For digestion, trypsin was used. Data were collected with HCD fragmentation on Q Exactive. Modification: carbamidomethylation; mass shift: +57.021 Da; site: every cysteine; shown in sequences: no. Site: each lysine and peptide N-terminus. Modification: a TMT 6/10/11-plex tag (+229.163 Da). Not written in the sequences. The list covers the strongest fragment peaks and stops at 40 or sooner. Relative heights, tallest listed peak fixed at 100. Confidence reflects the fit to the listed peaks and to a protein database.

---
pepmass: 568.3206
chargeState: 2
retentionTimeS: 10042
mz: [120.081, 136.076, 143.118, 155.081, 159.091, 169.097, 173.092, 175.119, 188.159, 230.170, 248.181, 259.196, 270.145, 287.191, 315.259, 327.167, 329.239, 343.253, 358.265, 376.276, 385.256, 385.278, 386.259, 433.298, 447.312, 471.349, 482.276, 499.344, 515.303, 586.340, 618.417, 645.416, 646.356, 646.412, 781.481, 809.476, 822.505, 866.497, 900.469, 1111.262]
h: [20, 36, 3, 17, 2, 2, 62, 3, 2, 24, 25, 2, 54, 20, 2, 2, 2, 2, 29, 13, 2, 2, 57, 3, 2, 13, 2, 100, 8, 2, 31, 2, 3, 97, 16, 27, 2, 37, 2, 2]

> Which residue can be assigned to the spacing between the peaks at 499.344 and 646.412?
Gap of 147.068 observed, consistent with residue mass 147.068 for phenylalanine (F).

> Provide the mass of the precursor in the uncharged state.
Subtract 1.00728 from the m/z and multiply the result by 2: 1134.627 Da.

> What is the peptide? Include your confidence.
1. GVLFYGPPG - 0.99

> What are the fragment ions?
imm F 120.081, imm Y 136.076, y2-H2O 155.081, y2 173.092, cleaved tag 230.170, a1 259.196, y3 270.145, b1 287.191, y4 327.167, a2 358.265, b2 386.259, a3 471.349, b3 499.344, a4 618.417, b4 646.412, a5 781.481, b5 809.476, b6 866.497

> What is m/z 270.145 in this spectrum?
The peak at m/z 270.145 is assigned to y3, which represents the last 3 residues (PPG), charge 1+.

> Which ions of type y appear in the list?
y2, y3 and y4.

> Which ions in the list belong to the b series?
b1, b2, b3, b4, b5 and b6.